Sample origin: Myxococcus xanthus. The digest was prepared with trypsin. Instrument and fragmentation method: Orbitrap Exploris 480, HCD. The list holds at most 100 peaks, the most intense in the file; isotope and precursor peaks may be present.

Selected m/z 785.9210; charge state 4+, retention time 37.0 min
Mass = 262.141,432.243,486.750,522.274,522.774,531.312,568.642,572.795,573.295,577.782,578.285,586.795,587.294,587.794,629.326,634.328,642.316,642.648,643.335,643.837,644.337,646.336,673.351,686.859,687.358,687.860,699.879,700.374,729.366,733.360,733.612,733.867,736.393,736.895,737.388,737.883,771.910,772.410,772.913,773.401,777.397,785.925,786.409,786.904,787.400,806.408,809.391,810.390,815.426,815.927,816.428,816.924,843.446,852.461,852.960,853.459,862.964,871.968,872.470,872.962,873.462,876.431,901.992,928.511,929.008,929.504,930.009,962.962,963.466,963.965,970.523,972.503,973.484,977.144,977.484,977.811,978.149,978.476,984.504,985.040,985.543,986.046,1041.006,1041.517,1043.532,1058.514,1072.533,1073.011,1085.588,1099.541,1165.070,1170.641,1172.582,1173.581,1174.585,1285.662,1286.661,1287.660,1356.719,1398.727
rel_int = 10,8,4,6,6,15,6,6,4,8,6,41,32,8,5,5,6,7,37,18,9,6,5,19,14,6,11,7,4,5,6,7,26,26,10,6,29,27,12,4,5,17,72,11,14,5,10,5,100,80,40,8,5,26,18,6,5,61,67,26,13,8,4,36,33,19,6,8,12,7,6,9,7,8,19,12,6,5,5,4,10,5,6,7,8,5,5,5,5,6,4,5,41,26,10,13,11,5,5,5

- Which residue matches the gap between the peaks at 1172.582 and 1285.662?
  Gap 113.080: leucine or isoleucine (L/I), residue mass 113.084.

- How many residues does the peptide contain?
  The peptide is 30 residues long.

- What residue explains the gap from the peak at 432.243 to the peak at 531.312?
  Delta = 99.069; match: valine (V) (residue mass 99.068).

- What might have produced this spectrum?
  VGNETKTLEAEILLSAVGRSPVTEDVGLDK
Probability: 99%

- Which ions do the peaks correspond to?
  m/z 262.141: y2+
m/z 432.243: y4+
m/z 486.750: b9++
m/z 522.274: b10++
m/z 522.774: b10++ iso1
m/z 531.312: y5+
m/z 577.782: b11-H2O++
m/z 578.285: b11-H2O++ iso1
m/z 586.795: b11++
m/z 587.294: b11++ iso1
m/z 587.794: b11++ iso2
m/z 629.326: b6+
m/z 634.328: b12-H2O++
m/z 643.335: b12++
m/z 643.837: b12++ iso1
m/z 644.337: b12++ iso2
m/z 646.336: y6+
m/z 686.859: y13++
m/z 687.358: y13++ iso1
m/z 687.860: y13++ iso2
m/z 699.879: b13++
m/z 700.374: b13++ iso1
m/z 736.393: y14++
m/z 736.895: y14++ iso1
m/z 771.910: y15++
m/z 772.410: y15++ iso1
m/z 772.913: y15++ iso2
m/z 785.925: prec++++
m/z 806.408: y16-H2O++
m/z 815.426: y16++
m/z 815.927: y16++ iso1
m/z 816.428: y16++ iso2
m/z 816.924: y16++ iso3
m/z 843.446: b8+
m/z 862.964: y17-H2O++
m/z 871.968: y17++
m/z 872.470: y17++ iso1
m/z 876.431: y8+
m/z 928.511: y18++
m/z 929.008: y18++ iso1
m/z 929.504: y18++ iso2
m/z 930.009: y18++ iso3
m/z 972.503: b9+
m/z 985.040: y19++
m/z 1043.532: b10+
m/z 1072.533: y10+
m/z 1172.582: b11+
m/z 1173.581: b11+ iso1
m/z 1174.585: b11+ iso2
m/z 1285.662: b12+
m/z 1286.661: b12+ iso1
m/z 1287.660: b12+ iso2
m/z 1398.727: b13+